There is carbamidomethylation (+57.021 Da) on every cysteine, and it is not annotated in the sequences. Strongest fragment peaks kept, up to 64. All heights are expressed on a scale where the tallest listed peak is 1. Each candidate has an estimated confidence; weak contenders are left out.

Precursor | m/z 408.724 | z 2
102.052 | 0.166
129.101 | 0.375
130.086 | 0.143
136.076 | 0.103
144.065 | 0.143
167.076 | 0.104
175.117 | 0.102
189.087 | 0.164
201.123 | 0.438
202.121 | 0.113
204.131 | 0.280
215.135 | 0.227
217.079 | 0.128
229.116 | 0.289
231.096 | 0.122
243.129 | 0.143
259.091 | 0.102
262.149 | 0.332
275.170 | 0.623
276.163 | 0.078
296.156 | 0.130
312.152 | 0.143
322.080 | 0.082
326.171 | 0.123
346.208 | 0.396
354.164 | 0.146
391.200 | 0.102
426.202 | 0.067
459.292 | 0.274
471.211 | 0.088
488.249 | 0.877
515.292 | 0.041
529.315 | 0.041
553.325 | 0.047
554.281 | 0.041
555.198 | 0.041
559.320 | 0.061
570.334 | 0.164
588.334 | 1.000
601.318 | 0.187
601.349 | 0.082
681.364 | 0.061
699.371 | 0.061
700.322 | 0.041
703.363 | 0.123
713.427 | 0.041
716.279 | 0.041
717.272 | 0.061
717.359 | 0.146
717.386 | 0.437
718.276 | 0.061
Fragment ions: {"y(1)-H2O": 129.101, "y(1)-NH3": 130.086, "a(2)": 201.123, "y(2)": 204.131, "b(2)": 229.116, "int. EE-CO": 231.096, "int. EE": 259.091, "y(3)": 275.170, "y(4)": 346.208, "y(5)": 459.292, "y(6)": 588.334, "y(7)-H2O": 699.371}
Candidate: VEEIAAGK
Chance of being right: 0.99
PTMs: none | Calculated mass: 815.4389 Da | Intensity explained: 44% | Bond coverage: 5 of 7 | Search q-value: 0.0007 | Protein match: Large ribosomal subunit protein eL20 (Rpl18a, P62717) | Observed mass: 815.433 Da

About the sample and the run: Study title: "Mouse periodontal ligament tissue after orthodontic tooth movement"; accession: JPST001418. Sample origin: Mus musculus. Conditions of this sample: strain: C57BL/6J; material: periodontal ligament, mesial side (compression); treatment: orthodontic tooth movement (Ni-Ti coil spring, 25 gf); time: 14 days. Cleaved with trypsin. Mass spectrometer used: TripleTOF 5600.